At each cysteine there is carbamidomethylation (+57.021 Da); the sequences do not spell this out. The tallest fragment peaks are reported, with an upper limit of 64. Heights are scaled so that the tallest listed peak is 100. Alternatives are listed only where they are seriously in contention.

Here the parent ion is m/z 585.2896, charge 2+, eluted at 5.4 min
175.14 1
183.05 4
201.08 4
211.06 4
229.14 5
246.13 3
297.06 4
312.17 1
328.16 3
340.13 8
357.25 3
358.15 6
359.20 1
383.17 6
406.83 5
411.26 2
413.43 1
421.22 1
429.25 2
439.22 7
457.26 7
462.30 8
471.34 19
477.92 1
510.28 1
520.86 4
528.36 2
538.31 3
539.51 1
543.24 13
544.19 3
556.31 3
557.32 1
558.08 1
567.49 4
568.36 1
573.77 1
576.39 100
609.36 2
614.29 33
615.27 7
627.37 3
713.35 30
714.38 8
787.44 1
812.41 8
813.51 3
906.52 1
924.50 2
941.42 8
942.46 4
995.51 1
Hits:
  EVEVVACHAR: 0.99
Calculated mass: 1168.5659 Da; Error: -1.1 ppm; Species: Trypanosoma brucei; Order taken from the database: none
Annotation:
175.14 1 y1
183.05 4 unknown
201.08 4 a2
211.06 4 b2-H2O
229.14 5 unknown
246.13 3 y2
297.06 4 unknown
312.17 1 unknown
328.16 3 unknown
340.13 8 b3-H2O
357.25 3 y6^2+
358.15 6 b3
359.20 1 b3 13C
383.17 6 y3
406.83 5 y7^2+
411.26 2 unknown
413.43 1 unknown
421.22 1 unknown
429.25 2 unknown
439.22 7 b4-H2O
457.26 7 b4
462.30 8 y8-H2O^2+
471.34 19 y8^2+
477.92 1 unknown
510.28 1 unknown
520.86 4 y9^2+
528.36 2 unknown
538.31 3 b5-H2O
539.51 1 unknown
543.24 13 y4
544.19 3 y4 13C
556.31 3 b5
557.32 1 b5 13C
558.08 1 unknown
567.49 4 unknown
568.36 1 unknown
573.77 1 unknown
576.39 100 prec-H2O^2+
609.36 2 unknown
614.29 33 y5
615.27 7 y5 13C
627.37 3 b6
713.35 30 y6
714.38 8 y6 13C
787.44 1 unknown
812.41 8 y7
813.51 3 y7 13C
906.52 1 unknown
924.50 2 unknown
941.42 8 y8
942.46 4 y8 13C
995.51 1 unknown

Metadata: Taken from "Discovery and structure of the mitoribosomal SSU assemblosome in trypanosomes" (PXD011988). Organism of origin: Trypanosoma brucei brucei TREU927. The sample: strain: TREU927; material: affinity-purified mitoribosomal small subunit assembly intermediate. Digestion enzyme: trypsin. Data were collected on LTQ Orbitrap Elite. Fragments were measured at unit resolution, so match them within 0.5 m/z.